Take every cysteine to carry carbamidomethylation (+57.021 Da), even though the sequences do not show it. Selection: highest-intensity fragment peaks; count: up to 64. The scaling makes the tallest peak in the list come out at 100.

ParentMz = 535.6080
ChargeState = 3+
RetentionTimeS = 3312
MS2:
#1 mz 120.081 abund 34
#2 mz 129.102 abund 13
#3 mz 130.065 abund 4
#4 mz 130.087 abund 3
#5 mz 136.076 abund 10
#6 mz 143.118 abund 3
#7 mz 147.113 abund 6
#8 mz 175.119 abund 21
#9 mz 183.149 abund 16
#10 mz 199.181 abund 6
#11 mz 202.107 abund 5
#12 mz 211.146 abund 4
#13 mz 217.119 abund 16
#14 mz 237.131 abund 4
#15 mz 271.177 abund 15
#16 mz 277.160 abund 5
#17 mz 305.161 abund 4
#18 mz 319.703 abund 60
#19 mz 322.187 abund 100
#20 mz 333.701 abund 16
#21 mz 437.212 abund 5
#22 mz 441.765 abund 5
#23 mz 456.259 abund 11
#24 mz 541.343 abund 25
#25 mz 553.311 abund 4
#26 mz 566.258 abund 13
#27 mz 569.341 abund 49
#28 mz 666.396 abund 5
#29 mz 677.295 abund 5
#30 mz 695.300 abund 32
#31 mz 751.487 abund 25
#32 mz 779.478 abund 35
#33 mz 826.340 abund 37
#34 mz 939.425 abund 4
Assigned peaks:
175.12: y1
322.19: y2
437.21: y3
566.26: y4
695.30: y5
826.34: y6
939.43: y7
456.26: b4
569.34: b5
666.40: b6
333.70: b6^2
779.48: b7
305.16: y2-17
677.30: y5-18
541.34: a5
751.49: a7
183.15: internal LP-28
211.15: internal LP
120.08: imm. F
Possible sequences: {"LREGLPLMEEDFR": "near certain, 99%"}
Mods: none
Molecular formula: C70H113N19O22S
Precursor mass error: -0.4 ppm
Observed mass: 1603.802 Da
Residues the ladder does not order: L1-G4

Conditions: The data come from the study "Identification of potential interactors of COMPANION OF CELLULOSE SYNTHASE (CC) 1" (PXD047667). Sample species: Arabidopsis thaliana. Recorded for this sample: material: seedlings; time: 10 days growth; medium: liquid half-strength Murashige and Skoog with 1% sucrose; extract: microsomal fraction, anti-GFP immunoprecipitation. The enzyme used for digestion was trypsin. The spectra come from Q Exactive HF, and fragmentation was by HCD.